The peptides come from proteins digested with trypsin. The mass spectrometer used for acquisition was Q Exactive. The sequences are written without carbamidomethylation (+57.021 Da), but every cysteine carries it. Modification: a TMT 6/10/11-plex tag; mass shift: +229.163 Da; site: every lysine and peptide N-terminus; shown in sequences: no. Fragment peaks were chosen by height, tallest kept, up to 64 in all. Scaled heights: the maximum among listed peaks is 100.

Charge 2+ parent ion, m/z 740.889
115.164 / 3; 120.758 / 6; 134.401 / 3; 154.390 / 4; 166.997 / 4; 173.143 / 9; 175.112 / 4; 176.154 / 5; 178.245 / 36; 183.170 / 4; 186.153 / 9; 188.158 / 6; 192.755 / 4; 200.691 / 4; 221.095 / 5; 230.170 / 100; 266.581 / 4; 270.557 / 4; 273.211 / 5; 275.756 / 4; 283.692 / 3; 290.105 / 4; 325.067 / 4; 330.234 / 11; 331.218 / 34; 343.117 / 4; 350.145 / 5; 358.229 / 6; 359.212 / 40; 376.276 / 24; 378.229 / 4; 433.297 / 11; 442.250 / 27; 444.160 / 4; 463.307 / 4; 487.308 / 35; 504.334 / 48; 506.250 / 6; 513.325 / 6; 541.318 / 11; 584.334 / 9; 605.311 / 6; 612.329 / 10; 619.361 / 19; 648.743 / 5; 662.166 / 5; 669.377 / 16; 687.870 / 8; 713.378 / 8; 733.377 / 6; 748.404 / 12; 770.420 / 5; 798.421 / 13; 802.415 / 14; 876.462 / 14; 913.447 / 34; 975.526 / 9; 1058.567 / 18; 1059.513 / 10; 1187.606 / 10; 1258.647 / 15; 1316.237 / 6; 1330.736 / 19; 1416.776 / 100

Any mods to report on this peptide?
Yes, it has oxidation on M2.

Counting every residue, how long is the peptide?
Residues: 8.

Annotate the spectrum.
376.276 (y1 +K), 504.334 (y2 +Q), 619.361 (y3 +D), 748.404 (y4 +E), 876.462 (y5 +Q), 975.526 (y6 +V), 359.212 (b1 +E), 506.250 (b2 +M(ox)), 605.311 (b3 +V), 733.377 (b4 +Q), 487.308 (y2-NH3), 1058.567 (y7-CH4SO), 442.250 (b2-CH4SO), 541.318 (b3-CH4SO), 669.377 (b4-CH4SO), 798.421 (b5-CH4SO), 913.447 (b6-CH4SO), 331.218 (a1), 230.170 (tag ion)

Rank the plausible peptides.
EM(ox)VQEDQK
Confidence in the match: 0.99

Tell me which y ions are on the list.
y1, y2, y3, y4, y5 and y6.